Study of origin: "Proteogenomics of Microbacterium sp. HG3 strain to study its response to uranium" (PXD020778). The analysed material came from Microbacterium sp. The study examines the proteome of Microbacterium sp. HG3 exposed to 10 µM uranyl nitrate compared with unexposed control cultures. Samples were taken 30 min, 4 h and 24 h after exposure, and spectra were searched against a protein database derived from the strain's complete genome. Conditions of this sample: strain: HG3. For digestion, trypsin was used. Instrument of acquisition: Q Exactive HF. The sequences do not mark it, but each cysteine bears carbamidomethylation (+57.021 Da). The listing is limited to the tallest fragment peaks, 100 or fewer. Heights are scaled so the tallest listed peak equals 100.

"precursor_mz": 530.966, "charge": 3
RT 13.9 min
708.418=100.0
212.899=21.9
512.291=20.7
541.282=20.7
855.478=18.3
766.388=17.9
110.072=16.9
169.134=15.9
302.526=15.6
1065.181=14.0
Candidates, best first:
1. ARGQQVGSVPVHSLR (low)
Precursor neutral mass: 1589.876 Da
Annotated peaks:
  708.418 y6
  512.291 y4
  541.282 b5
  766.388 b8-H2O
  110.072 H immonium